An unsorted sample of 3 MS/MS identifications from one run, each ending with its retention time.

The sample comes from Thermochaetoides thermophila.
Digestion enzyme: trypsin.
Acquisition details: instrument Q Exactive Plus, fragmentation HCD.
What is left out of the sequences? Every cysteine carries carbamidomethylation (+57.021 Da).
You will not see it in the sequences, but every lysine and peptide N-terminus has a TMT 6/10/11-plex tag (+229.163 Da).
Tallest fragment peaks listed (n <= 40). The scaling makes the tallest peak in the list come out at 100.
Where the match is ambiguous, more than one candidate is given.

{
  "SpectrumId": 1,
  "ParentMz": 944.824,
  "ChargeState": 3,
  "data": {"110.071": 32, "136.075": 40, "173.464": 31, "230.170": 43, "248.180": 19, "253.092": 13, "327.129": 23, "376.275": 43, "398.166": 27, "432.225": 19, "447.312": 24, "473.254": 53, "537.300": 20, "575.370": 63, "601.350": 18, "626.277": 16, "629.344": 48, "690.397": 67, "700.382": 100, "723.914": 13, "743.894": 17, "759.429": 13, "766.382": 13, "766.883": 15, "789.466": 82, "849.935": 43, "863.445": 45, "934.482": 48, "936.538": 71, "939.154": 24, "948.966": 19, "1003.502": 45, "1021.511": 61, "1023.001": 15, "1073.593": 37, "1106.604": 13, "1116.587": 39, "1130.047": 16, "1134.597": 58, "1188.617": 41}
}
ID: GAN[Deamidated]GVAYASLPDNAIDHFVDQAK - 95%
Fragment ions: 110.071 H immonium, 136.075 Y immonium, 230.170 intact tag, 253.092 internal DH, 327.129 internal PDN, 376.275 y1, 398.166 internal PDNA, 447.312 y2, 473.254 b3, 537.300 y7(2+), 575.370 y3, 601.350 a5, 626.277 internal PDNAID, 629.344 b5, 690.397 y4, 700.382 b6, 743.894 y11(2+), 789.466 y5, 849.935 y13(2+), 863.445 b7, 934.482 b8, 936.538 y6, 939.154 prec-NH3(3+), 948.966 b17(2+), 1003.502 b9-H2O, 1021.511 b9, 1073.593 y7, 1106.604 a10, 1116.587 b10-H2O, 1134.597 b10, 1188.617 y8
Retention time: 29.7 min

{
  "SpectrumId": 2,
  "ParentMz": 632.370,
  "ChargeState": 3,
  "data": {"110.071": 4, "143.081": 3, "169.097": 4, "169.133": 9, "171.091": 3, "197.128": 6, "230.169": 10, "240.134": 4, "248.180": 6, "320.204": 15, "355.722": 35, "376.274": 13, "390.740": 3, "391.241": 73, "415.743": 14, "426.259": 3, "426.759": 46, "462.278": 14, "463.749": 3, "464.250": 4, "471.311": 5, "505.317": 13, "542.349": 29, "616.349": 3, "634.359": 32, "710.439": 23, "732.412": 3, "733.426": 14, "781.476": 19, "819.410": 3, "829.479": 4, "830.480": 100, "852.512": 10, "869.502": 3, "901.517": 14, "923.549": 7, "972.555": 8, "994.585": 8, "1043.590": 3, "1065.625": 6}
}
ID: AVAAPAAAAAAPVEEK - 99%
Fragment ions: 143.081 internal AA, 169.097 internal AP, 169.133 internal PV-CO, 197.128 internal PV, 230.169 intact tag, 240.134 internal AAP, 376.274 y1, 415.743 y5(2+), 471.311 b3, 505.317 y2, 542.349 b4, 616.349 y3-H2O, 634.359 y3, 710.439 b6, 733.426 y4, 781.476 b7, 830.480 y5, 852.512 b8, 901.517 y6, 923.549 b9, 972.555 y7, 994.585 b10, 1043.590 y8, 1065.625 b11
Retention time: 17.2 min

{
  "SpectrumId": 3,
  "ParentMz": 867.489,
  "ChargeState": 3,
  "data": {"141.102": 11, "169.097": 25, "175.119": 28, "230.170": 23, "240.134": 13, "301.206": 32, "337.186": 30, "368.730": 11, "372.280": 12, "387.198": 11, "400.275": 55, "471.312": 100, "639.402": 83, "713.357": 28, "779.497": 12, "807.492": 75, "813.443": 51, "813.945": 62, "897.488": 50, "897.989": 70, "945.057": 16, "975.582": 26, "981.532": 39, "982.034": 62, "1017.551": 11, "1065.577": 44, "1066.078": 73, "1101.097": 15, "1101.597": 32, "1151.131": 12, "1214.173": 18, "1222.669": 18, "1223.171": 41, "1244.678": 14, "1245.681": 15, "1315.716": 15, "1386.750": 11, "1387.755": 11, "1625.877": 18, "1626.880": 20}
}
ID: AVAPAPAPAPAAAASSKPTQPDR - 99%
Fragment ions: 141.102 internal AP-CO, 169.097 internal AP, 175.119 y1, 230.170 intact tag, 240.134 internal APA, 301.206 b1, 337.186 internal APAP, 372.280 a2, 387.198 y3, 400.275 b2, 471.312 b3, 639.402 b5, 713.357 y6, 779.497 a7, 807.492 b7, 813.443 y14(2+), 813.945 y14(2+) M+1, 897.488 y16(2+), 897.989 y16(2+) M+1, 975.582 b9, 981.532 y18(2+), 982.034 y18(2+) M+1, 1065.577 y20(2+), 1066.078 y20(2+) M+1, 1101.097 y21(2+), 1101.597 y21(2+) M+1, 1244.678 y9, 1245.681 y9 M+1, 1315.716 y10, 1386.750 y11, 1387.755 y11 M+1, 1625.877 y14, 1626.880 y14 M+1
Retention time: 12.5 min